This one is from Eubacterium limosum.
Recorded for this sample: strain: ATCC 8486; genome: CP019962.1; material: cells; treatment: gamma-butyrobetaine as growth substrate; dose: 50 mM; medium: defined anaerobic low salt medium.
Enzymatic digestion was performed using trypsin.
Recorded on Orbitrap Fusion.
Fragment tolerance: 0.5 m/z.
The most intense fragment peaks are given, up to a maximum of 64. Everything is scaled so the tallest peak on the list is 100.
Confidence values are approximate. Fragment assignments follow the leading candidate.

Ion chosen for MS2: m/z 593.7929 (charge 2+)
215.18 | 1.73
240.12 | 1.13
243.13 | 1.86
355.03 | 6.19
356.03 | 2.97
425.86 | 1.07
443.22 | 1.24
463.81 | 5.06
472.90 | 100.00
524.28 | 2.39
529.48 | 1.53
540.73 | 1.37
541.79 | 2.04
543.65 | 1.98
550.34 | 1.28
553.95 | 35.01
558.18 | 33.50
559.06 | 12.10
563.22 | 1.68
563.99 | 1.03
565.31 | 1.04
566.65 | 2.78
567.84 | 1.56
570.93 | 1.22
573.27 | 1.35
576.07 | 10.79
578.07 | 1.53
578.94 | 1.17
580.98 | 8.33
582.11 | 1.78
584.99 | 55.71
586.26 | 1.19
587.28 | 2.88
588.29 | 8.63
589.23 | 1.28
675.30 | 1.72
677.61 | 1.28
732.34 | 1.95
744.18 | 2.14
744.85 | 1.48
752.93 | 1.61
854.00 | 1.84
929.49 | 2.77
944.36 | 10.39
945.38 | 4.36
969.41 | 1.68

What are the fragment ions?
mz,ion
588.29,y5
944.36,y9
472.90,y9^2
463.81,y9-18^2
584.99,precursor-18^2
589.23,y5 13C
945.38,y9 13C

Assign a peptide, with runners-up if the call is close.
ELPDGSPMNVK
Match probability: 99%

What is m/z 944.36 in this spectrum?
m/z 944.36 is assigned as y9, that is, the last 9 residues (PDGSPMNVK), charge 1+.

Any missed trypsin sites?
None.

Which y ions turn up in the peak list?
y5 and y9.